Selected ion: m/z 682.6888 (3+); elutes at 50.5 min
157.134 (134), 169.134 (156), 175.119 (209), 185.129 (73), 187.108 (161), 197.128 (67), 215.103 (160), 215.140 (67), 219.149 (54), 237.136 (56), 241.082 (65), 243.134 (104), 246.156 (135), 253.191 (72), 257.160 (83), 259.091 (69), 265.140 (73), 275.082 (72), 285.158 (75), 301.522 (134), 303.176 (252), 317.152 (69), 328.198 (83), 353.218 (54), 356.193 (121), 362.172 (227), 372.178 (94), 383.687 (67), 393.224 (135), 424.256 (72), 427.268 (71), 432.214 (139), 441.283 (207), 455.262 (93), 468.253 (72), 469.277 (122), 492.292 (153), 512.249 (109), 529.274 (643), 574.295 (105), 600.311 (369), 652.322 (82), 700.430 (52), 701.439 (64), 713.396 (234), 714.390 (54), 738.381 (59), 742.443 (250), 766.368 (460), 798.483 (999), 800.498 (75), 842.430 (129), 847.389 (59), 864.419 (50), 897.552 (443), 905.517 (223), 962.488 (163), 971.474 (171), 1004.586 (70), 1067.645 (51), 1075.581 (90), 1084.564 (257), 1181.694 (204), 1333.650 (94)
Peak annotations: 175.119 [y1], 303.176 [y2], 432.214 [y3], 529.274 [y4], 265.140 [y4(2+)], 600.311 [y5], 713.396 [y6], 842.430 [y7], 971.474 [y8], 1084.564 [y9], 237.136 [b2], 393.224 [b4], 492.292 [b5], 652.322 [b6], 766.368 [b7], 383.687 [b7(2+)], 962.488 [b9], 1075.581 [b10], 1333.650 [b12], 512.249 [y4-NH3], 169.134 [PV-CO internal], 197.128 [PV internal], 215.140 [LE-CO internal], 241.082 [EE-H2O internal], 243.134 [LE internal], 259.091 [EE internal], 275.082 [C[+57.0215]N internal], 372.178 [LEE internal], 424.256 [NPVL internal]
Top hit: HVGVVC[+57.0215]NPVLEELAPEQR
Match probability: 99%
Mods: carbamidomethylation on C6 | Elemental formula: C88H144N26O28S | Calculated monoisotopic mass: 2045.0364 Da | Intensity explained: 48% | Bond coverage: 14 of 17 | Order not fixed by the main ion series: H1-V2, G3-V4, P8-V9
Another precursor seems to contribute: ALGGGIVPVSAVVAR, charge 2, m/z 683.42; its peaks: 185.129 [b2], 246.156 [y2], 356.193 [b5], 469.277 [b6], 798.483 [y8], 897.552 [y9], 1181.694 [y13]

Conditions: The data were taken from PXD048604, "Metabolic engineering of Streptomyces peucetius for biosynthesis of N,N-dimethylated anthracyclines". Source organism: Streptomyces peucetius subsp. caesius. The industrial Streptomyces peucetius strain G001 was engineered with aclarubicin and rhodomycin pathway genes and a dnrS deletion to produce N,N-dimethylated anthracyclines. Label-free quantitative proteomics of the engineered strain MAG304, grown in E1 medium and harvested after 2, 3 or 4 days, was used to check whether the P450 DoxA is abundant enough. The digest was prepared with trypsin. Spectra were acquired by HCD fragmentation; the instrument was Q Exactive HF.